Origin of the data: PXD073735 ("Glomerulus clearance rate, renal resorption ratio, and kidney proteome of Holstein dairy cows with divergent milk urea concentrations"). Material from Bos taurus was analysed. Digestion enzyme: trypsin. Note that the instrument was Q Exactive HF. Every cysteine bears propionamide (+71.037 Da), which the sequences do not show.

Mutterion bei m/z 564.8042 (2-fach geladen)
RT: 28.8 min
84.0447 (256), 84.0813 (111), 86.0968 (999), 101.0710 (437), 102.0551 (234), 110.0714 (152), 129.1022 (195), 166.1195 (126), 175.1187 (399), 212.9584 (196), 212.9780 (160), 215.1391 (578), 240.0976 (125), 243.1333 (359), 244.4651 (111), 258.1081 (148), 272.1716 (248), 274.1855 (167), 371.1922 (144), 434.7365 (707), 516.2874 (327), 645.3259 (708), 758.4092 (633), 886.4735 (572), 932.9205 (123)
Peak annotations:
y1+ +R	175.1187
y2+ +V	274.1855
y4+ +NQ	516.2874
y5+ +E	645.3259
y6+ +L	758.4092
y7+ +Q	886.4735
b2+ +LE	243.1333
b3+ +Q	371.1922
y7-H2O++	434.7365
a2+	215.1391
int(EQ-H2O)	240.0976
int(EQ)	258.1081
imm. E-H2O	84.0447
imm. L/I	86.0968
imm. Q	101.0710
imm. E	102.0551
ID: LEQLENQVR - near certain
Modified residues: none
Elemental formula: C47H81N15O17
Calculated monoisotopic mass: 1127.5935 Da
Explained intensity: 83%
Cleavages seen: 6 of 8
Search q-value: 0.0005
Protein match: BRI3 binding protein (BRI3BP, F6QPX6)
Position in protein: 243-251
Taxon: Bos taurus